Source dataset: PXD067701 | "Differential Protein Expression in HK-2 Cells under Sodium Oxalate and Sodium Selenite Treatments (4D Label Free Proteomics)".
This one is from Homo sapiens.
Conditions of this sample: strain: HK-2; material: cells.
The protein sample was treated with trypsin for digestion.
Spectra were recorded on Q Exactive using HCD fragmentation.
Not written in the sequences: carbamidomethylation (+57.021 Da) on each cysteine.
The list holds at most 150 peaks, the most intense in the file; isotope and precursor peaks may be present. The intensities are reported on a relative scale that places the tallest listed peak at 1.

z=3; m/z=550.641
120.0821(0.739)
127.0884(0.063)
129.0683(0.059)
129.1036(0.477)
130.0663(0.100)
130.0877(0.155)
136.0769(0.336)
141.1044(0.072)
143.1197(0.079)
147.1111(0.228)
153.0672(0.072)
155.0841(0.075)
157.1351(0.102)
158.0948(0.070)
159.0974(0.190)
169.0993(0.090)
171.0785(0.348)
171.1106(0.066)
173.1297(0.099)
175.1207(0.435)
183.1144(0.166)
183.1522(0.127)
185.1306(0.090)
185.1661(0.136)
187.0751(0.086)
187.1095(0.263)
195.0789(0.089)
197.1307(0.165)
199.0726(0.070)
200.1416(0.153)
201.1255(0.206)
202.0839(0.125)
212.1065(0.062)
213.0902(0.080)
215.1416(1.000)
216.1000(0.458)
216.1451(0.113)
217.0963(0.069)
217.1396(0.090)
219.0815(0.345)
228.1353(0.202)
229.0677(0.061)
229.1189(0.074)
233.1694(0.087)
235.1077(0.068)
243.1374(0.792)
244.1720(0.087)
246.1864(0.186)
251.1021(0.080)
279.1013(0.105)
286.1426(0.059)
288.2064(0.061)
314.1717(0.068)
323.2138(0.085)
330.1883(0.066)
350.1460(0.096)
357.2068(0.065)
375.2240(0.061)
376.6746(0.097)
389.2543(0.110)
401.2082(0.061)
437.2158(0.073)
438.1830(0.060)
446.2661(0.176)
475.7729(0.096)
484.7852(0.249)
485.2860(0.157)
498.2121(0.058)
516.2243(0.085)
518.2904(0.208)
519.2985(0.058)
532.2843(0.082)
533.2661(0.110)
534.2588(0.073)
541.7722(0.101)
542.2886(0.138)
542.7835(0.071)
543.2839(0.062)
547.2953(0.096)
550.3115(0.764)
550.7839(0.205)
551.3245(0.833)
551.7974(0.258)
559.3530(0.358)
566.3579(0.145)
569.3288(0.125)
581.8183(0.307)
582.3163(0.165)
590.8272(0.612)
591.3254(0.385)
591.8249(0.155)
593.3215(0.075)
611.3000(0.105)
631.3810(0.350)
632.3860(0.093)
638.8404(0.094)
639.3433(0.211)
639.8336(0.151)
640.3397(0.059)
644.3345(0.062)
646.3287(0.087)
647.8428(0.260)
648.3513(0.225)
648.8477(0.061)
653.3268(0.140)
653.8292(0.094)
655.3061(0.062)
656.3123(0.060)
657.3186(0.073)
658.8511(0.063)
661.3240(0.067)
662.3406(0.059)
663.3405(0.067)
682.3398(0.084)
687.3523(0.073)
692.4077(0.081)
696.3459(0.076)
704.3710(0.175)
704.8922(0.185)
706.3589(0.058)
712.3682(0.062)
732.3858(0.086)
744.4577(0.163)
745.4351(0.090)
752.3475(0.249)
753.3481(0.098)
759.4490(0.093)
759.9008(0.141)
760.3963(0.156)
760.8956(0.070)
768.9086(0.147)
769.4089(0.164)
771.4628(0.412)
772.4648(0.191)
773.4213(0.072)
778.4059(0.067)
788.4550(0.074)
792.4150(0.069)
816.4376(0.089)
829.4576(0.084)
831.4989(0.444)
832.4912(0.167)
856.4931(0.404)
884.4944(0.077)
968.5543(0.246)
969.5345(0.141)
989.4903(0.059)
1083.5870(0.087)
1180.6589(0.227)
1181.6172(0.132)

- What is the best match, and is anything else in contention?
  LEINPDHSIIETLR (prob. 99%)

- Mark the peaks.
  175.1207 -> y1, 288.2064 -> y2, 389.2543 -> y3, 518.2904 -> y4, 631.3810 -> y5, 744.4577 -> y6, 831.4989 -> y7, 968.5543 -> y8, 484.7852 -> y8^2, 1083.5870 -> y9, 542.2886 -> y9^2, 1180.6589 -> y10, 590.8272 -> y10^2, 647.8428 -> y11^2, 704.3710 -> y12^2, 768.9086 -> y13^2, 243.1374 -> b2, 682.3398 -> b6, 158.0948 -> y1-NH3, 475.7729 -> y8-H2O^2, 581.8183 -> y10-H2O^2, 638.8404 -> y11-H2O^2, 639.3433 -> y11-NH3^2, 759.9008 -> y13-H2O^2, 760.3963 -> y13-NH3^2, 401.2082 -> b7-H2O^2, 215.1416 -> a2, 350.1460 -> internal PDH, 216.1451 -> a2 isotope, 485.2860 -> y8^2 isotope, 519.2985 -> y4 isotope, 582.3163 -> y10-H2O^2 isotope, 591.3254 -> y10^2 isotope, 591.8249 -> y10^2 2nd isotope, 632.3860 -> y5 isotope, 760.8956 -> y13-NH3^2 isotope, 769.4089 -> y13^2 isotope

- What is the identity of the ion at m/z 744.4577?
  What appears at m/z 744.4577 is y6, namely the last 6 residues (IIETLR), charge 1+.

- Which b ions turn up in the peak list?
  b2 and b6.